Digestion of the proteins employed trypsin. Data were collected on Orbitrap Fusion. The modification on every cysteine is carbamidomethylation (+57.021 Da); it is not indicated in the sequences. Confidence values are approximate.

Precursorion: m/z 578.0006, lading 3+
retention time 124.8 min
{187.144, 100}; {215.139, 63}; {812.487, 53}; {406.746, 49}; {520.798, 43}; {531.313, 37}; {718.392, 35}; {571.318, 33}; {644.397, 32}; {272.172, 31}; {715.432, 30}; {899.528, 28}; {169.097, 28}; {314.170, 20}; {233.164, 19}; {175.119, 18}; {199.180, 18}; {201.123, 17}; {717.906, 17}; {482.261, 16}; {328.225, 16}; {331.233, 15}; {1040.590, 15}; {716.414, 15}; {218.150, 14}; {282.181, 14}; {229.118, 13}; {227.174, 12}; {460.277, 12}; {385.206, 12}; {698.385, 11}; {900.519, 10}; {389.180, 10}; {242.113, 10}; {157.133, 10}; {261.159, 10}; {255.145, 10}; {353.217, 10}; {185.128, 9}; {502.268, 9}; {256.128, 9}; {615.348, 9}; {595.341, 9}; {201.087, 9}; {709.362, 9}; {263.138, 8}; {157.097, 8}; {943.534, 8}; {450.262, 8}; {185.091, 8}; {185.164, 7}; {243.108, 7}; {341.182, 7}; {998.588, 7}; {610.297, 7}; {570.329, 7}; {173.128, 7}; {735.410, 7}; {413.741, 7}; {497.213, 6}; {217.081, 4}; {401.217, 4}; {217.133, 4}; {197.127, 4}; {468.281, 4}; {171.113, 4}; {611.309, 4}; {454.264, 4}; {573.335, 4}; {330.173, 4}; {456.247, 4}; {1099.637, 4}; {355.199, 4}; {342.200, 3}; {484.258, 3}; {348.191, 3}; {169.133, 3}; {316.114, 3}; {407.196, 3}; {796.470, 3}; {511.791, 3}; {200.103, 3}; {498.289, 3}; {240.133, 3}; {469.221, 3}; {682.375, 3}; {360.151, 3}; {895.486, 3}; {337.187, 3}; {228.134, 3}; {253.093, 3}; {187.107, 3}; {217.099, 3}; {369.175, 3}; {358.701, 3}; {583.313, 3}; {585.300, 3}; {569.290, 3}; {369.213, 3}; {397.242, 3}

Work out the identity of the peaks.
[(187.144, "a(2)"), (215.139, "b(2)"), (812.487, "y(8)"), (406.746, "y(8)++"), (531.313, "y(5)"), (644.397, "y(6)"), (715.432, "y(7)"), (169.097, "PA internal"), (314.170, "IAE internal"), (233.164, "LF-CO internal"), (199.180, "LL-CO internal"), (201.123, "y(2)-NH3"), (482.261, "PAIAE internal"), (328.225, "b(3)"), (331.233, "y(3)"), (218.150, "y(2)"), (282.181, "PAI internal"), (227.174, "LL internal"), (460.277, "y(4)"), (385.206, "TVSP internal"), (157.133, "AI-CO internal"), (261.159, "LF internal"), (353.217, "PAIA internal"), (185.128, "AI internal"), (256.128, "SPA internal"), (615.348, "b(6)-H2O"), (595.341, "PAIAEL internal"), (201.087, "AE internal"), (157.097, "SP-CO internal"), (450.262, "y(9)++"), (185.091, "SP internal"), (998.588, "y(10)"), (197.127, "b(2)-H2O"), (1099.637, "y(11)"), (355.199, "VSPA internal"), (348.191, "LFS internal"), (187.107, "VS internal"), (369.213, "SPAI internal")]

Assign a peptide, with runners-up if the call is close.
TLLFSATVSPAIAELAK
Reliability: near certain
Likely also present: AGNIDLDEALFGLEPR (3+), giving y(1) 175.119, b(3) 243.108, y(2) 272.172, y(3) 401.217, y(5) 571.318, y(6) 718.392